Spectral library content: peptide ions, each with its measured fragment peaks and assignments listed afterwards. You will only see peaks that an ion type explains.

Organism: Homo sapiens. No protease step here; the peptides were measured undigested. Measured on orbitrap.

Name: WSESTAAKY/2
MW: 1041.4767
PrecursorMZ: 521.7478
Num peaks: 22
84.081 16 imm. K-NH3
136.076 15 imm. Y
159.091 100 imm. W
182.081 12 y1
200.139 18 int(AK)
242.113 2 int(STA-H2O)
246.124 5 a2
256.109 2 b2-H2O
260.124 2 int(STA)
274.118 6 b2
293.149 4 y2-NH3
310.176 25 y2
331.161 8 int(STAA)
381.213 11 y3
452.252 7 y4
553.292 3 y5
640.324 14 y6
751.358 2 y7-H2O
769.368 17 y7
838.392 3 y8-H2O
856.406 38 y8
1042.483 11 parent
Certainty: 0.99

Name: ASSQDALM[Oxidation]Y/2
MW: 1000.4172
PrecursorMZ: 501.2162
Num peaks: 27
84.045 13 imm. Q-NH3
86.097 58 imm. L/I
101.071 13 imm. Q
131.081 24 a2
136.076 100 imm. Y
159.076 26 b2
182.081 83 y1
216.098 10 int(SQ)
228.097 7 b3-H2O
261.126 10 int(LM[Oxidation])
265.118 34 y2-CH4SO
300.155 10 int(DAL)
313.115 5 int(SQD-H2O)
329.116 41 y2
331.125 8 int(SQD)
378.203 5 y3-CH4SO
402.160 10 int(SQDA)
418.156 6 int(SSQD)
442.196 9 y3
471.181 10 b5-H2O
489.192 9 b5
542.219 7 b6-H2O
560.232 12 b6
564.265 12 y5-CH4SO
655.307 7 b7-H2O
673.312 11 b7
779.359 5 y7-CH4SO
Certainty: 0.99

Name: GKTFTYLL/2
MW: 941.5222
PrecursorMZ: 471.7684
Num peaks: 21
74.061 2 imm. T
84.082 7 imm. K-NH3
86.097 100 imm. L/I
114.091 2 y1-H2O
120.081 5 imm. F
132.102 5 y1
136.076 33 imm. Y
186.124 6 b2
221.129 1 int(TF-CO)
249.124 3 int(TF)
249.159 21 int(YL-CO)
269.161 1 b3-H2O
277.155 2 int(YL)
287.172 3 b3
416.230 2 b4-H2O
434.241 3 b4
463.257 2 parent-NH3(2+)
517.277 3 b5-H2O
535.287 2 b5
680.340 2 b6-H2O
698.351 5 b6
Certainty: 0.90